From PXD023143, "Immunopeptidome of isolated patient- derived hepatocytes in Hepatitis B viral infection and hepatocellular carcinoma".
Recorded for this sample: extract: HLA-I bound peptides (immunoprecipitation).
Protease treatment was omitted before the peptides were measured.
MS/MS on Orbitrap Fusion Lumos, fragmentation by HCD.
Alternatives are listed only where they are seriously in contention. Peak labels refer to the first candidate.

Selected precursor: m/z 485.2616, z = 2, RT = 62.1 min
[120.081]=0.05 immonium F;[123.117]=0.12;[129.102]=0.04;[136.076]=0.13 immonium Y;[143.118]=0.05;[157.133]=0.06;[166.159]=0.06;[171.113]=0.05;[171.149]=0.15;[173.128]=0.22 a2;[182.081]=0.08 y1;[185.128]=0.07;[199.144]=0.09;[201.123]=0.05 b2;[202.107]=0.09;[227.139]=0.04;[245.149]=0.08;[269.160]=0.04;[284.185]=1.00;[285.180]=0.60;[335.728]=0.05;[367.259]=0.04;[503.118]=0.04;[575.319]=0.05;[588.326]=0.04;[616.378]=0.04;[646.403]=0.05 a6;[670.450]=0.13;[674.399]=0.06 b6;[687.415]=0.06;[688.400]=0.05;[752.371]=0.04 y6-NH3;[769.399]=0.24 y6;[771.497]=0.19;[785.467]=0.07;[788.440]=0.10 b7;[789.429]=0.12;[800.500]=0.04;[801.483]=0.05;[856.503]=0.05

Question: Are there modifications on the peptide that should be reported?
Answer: No, none.

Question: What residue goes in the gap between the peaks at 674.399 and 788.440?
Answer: The distance between the peaks is 114.041, which fits the residue mass of asparagine (N), 114.043.

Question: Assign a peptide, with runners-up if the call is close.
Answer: SIFRAVNY 0.98